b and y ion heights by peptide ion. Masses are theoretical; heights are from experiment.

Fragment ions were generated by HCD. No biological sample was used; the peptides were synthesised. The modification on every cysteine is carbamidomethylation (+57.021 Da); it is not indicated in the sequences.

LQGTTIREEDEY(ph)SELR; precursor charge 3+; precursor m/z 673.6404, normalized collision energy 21
175.119 1 y_1
242.150 23 b_2
288.203 1 y_2
299.171 2 b_3
703.285 2 y_10(2+)
759.827 3 y_11(2+)
810.351 5 y_12(2+)
860.875 5 y_13(2+)
866.359 2 b_14(2+)
876.350 1 y_6
889.386 100 y_14(2+)
953.415 1 y_15(2+)

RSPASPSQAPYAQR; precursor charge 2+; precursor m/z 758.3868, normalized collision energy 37
175.119 96 y_1
244.140 33 b_2
303.178 8 y_2
406.206 8 b_8(2+)
412.230 17 b_4
441.725 17 b_9(2+)
490.251 14 b_10(2+)
499.262 31 b_5
509.259 6 y_9(2+)
634.331 44 y_5
636.820 8 y_12(2+)
683.347 11 b_7
705.368 19 y_6
811.406 26 b_8
833.426 11 y_7
882.443 75 b_9
920.458 6 y_8
1017.511 68 y_9
1104.543 31 y_10
1142.559 15 b_11
1175.580 16 y_11
1213.596 21 b_12
1272.633 100 y_12
1341.655 32 b_13
1359.665 51 y_13

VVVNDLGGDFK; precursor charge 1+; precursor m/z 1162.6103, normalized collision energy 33
147.113 17 y_1
199.144 61 b_2
294.181 83 y_2
298.213 20 b_3
409.208 15 y_3
412.255 8 b_4
466.230 33 y_4
523.251 100 y_5
527.282 31 b_5
636.335 77 y_6
640.366 5 b_6
697.388 2 b_7
751.362 30 y_7
865.405 36 y_8
869.436 7 b_9
964.473 29 y_9
1063.542 7 y_10

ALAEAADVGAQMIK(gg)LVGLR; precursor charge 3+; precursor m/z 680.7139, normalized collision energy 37
175.119 19 y_1
185.128 100 b_2
256.166 42 b_3
288.203 5 y_2
345.224 45 y_3
385.208 8 b_4
400.261 3 y_6(2+)
444.293 26 y_4
456.245 3 b_5
456.803 3 y_7(2+)
522.323 3 y_8(2+)
527.282 3 b_6
557.377 35 y_5
621.871 2 y_10(2+)
642.309 3 b_7
650.382 4 y_11(2+)
699.916 2 y_12(2+)
799.515 59 y_6
828.467 3 y_15(2+)
912.599 46 y_7
1043.639 52 y_8
1171.698 34 y_9
1242.735 21 y_10
1299.757 76 y_11
1398.825 12 y_12
1513.852 9 y_13

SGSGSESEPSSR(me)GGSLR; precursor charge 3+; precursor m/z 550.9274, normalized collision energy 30
145.061 21 b_2
175.119 3 y_1
232.093 10 b_3
289.114 3 b_4
376.146 2 b_5
417.233 2 y_8(2+)
465.759 64 y_9(2+)
489.278 2 y_5
505.189 1 b_6
530.281 21 y_10(2+)
573.797 100 y_11(2+)
638.318 65 y_12(2+)
681.834 58 y_13(2+)
710.345 85 y_14(2+)
753.861 34 y_15(2+)
782.372 8 y_16(2+)

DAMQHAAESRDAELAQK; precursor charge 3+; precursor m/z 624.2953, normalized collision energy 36
147.113 47 y_1
187.071 33 b_2
275.171 19 y_2
318.112 25 b_3
346.208 18 y_3
446.170 5 b_4
459.293 15 y_4
509.270 29 y_9(2+)
549.243 5 b_10(2+)
573.791 4 y_10(2+)
583.229 17 b_5
588.335 2 y_5
606.757 10 b_11(2+)
609.310 19 y_11(2+)
642.275 12 b_12(2+)
644.828 45 y_12(2+)
654.266 22 b_6
659.372 6 y_6
706.797 100 b_13(2+)
713.358 74 y_13(2+)
725.304 10 b_7
763.339 42 b_14(2+)
774.399 5 y_7
777.387 15 y_14(2+)
798.857 27 b_15(2+)
842.907 10 y_15(2+)
854.346 9 b_8
862.886 2 b_16(2+)
1017.532 5 y_9
1146.575 4 y_10
1217.612 12 y_11
1288.649 11 y_12
1412.586 5 b_13

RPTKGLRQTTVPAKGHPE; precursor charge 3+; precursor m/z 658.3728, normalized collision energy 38
148.060 2 y_1
245.113 100 y_2
254.161 1 b_2
368.193 1 y_7(2+)
382.172 3 y_3
405.259 6 b_7(2+)
439.194 2 y_4
540.325 1 b_5
570.336 2 b_10(2+)
619.870 5 b_11(2+)
653.409 1 b_6
668.396 2 b_12(2+)
703.915 7 b_13(2+)
735.378 4 y_7
767.962 11 b_14(2+)
796.473 8 b_15(2+)
865.003 12 b_16(2+)